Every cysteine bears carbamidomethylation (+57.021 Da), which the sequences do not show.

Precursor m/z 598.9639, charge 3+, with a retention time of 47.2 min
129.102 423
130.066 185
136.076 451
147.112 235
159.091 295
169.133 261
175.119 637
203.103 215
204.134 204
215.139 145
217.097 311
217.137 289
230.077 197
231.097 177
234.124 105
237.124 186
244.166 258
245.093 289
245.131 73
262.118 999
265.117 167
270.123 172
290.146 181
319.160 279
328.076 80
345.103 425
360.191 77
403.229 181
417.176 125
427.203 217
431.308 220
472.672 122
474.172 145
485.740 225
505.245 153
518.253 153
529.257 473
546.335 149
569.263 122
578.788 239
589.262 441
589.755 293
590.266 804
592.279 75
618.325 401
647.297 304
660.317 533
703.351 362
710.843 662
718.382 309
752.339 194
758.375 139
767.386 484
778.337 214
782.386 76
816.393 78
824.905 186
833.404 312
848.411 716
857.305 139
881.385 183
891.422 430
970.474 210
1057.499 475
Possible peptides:
1. FNLTYVSHDGDDKKR (0.99)
Mods: none | Chemical formula: C78H119N23O26 | Error: +0.1 ppm | Intensity explained: 39% | Cleavages seen: 11 of 14 | Source protein: Threonine--tRNA ligase 1, cytoplasmic (TARS1, P26639) | Protein's organism: Homo sapiens | Measured neutral mass: 1793.870 Da
Assignments: 136.076 = imm Y | 175.119 = y1 | 234.124 = a2 | 245.093 = b2-NH3 | 262.118 = b2 | 431.308 = y3 | 485.740 = y8²⁺ | 529.257 = y9²⁺ | 546.335 = y4 | 578.788 = y10²⁺ | 660.317 = y11²⁺ | 710.843 = y12²⁺ | 718.382 = y6 | 758.375 = y13-H2O²⁺ | 767.386 = y13²⁺ | 833.404 = y7 | 970.474 = y8 | 1057.499 = y9

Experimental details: The material is from Homo sapiens. Experimental condition: strain: LoVo. Proteolysis was carried out with trypsin. Fragmentation method: HCD.